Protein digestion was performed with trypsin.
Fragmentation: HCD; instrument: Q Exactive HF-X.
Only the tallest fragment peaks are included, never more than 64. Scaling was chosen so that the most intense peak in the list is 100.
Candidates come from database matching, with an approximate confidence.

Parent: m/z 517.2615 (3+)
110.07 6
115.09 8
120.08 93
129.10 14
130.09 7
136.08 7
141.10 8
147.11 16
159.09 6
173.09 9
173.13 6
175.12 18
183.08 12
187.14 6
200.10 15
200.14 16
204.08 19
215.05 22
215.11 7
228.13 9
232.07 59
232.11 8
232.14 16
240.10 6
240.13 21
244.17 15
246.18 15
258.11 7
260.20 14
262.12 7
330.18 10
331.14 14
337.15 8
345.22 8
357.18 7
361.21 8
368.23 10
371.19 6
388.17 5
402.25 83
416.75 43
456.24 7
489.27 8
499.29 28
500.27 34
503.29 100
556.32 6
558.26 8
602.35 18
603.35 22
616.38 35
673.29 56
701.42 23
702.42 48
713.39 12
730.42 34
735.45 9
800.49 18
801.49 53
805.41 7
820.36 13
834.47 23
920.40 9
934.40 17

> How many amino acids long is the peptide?
Number of residues: 14.

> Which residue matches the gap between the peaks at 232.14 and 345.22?
The residue matching the gap of 113.08 is leucine or isoleucine (L/I), residue mass 113.08.

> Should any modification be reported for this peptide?
Yes. Mods: a diglycine remnant of ubiquitin on K1.

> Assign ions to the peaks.
175.12  y1
232.14  y2
345.22  y3
402.25  y4
503.29  y5
616.38  y6
730.42  y7
330.18  b2
558.26  b5
673.29  b6
337.15  b6^2+
820.36  b7
934.40  b8
215.11  y2-17
713.39  y7-17
200.14  int NL-28
228.13  int NL
262.12  int FN
120.08  Imm-F

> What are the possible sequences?
K(gg)SGGNDFNLTGLGR (99%)

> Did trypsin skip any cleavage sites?
There are none.

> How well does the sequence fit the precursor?
-1.2 ppm, based on a calculated m/z of 517.2621.

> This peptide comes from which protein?
Vacuolar atp synthase subunit d (A0A0F7SPA5), residues 109 to 122.